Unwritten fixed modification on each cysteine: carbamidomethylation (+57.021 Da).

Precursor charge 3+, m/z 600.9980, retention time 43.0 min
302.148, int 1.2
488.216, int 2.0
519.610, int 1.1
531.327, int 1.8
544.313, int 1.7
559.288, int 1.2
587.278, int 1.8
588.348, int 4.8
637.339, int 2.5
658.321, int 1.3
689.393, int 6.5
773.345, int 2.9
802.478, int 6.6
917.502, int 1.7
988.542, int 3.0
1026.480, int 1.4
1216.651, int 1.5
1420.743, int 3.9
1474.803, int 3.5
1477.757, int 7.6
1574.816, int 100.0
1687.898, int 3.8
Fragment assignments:
| m/z | ion |
|---|---|
| 302.148 | int(PGF) |
| 488.216 | int(PGFGE) |
| 531.327 | y4 |
| 544.313 | y10^2+ |
| 587.278 | int(PGFGEV) |
| 588.348 | y5 |
| 637.339 | y12^2+ |
| 689.393 | y6 |
| 802.478 | y7 |
| 917.502 | y8 |
| 988.542 | y9 |
| 1216.651 | y11 |
| 1420.743 | y13 |
| 1477.757 | y14 |
| 1574.816 | y15 |
| 1687.898 | y16 |
Putative IDs:
#1 LLPGFGEVADLTGLKDR, probability 0.99
Error: -3.3 ppm
Intensity explained: 93%
Bond coverage: 13 of 16
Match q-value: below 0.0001
Observed mass: 1799.972 Da

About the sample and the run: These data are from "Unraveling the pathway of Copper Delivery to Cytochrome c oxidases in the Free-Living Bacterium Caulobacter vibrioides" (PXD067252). Sample organism: Caulobacter vibrioides NA1000. Sample conditions: strain: NA1000; material: whole cells. Protease: trypsin. Instrument: timsTOF Pro.